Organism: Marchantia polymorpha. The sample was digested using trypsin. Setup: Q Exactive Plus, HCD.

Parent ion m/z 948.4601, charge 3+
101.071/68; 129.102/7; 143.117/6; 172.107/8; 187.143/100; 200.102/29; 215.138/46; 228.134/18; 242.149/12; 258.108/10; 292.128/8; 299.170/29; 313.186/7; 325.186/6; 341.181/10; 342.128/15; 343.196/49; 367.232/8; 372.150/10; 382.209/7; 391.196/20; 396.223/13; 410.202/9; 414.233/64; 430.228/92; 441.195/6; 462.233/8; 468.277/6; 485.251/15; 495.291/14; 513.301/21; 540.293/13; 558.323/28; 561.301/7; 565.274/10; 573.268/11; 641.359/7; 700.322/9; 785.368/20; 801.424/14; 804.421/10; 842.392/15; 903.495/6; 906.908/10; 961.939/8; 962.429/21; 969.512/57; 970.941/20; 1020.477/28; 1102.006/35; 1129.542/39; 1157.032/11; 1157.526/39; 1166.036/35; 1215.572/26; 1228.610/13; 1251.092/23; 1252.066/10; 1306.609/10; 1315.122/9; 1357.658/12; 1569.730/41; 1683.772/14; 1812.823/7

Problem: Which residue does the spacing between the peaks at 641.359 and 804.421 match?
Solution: Subtraction gives 163.062, which matches the residue mass of tyrosine (Y) (163.063).

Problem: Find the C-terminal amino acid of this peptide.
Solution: That is lysine (K).

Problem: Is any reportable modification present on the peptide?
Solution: Yes, specifically carbamidomethylation on C16.

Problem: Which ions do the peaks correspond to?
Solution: 430.228 y4; 558.323 y5 +K; 801.424 y7 +GW; 969.512 y9 +PA; 1129.542 y10 +C(cam); 565.274 y10++; 1228.610 y11 +V; 1357.658 y12 +E; 1569.730 y14 +PD; 785.368 y14++; 1683.772 y15 +N; 842.392 y15++; 1812.823 y16 +E; 906.908 y16++; 970.941 y17++ +Q; 1020.477 y18++ +V; 1102.006 y19++ +Y; 1166.036 y20++ +Q; 1215.572 y21++ +V; 1251.092 y22++ +A; 1315.122 y23++ +Q; 215.138 b2 +TL; 343.196 b3 +Q; 414.233 b4 +A; 513.301 b5 +V; 641.359 b6 +Q; 804.421 b7 +Y; 903.495 b8 +V; 129.102 y1-H2O; 961.939 y17-H2O++; 962.429 y17-NH3++; 1157.032 y20-H2O++; 1157.526 y20-NH3++; 1306.609 y23-NH3++; 325.186 b3-H2O; 396.223 b4-H2O; 495.291 b5-H2O; 187.143 a2; 172.107 internal QA-CO; 200.102 internal QA; 228.134 internal VQ; 242.149 internal LQ; 258.108 internal QE; 292.128 internal QY; 299.170 internal QAV; 313.186 internal LQA; 342.128 internal PDE; 372.150 internal QEN; 391.196 internal VQY; 441.195 internal PDEV; 462.233 internal AVQY; 540.293 internal PAGWK; 101.071 immonium Q

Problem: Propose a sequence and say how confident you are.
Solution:
1. TLQAVQYVQENPDEVC(cam)PAGWKPGEK: 0.99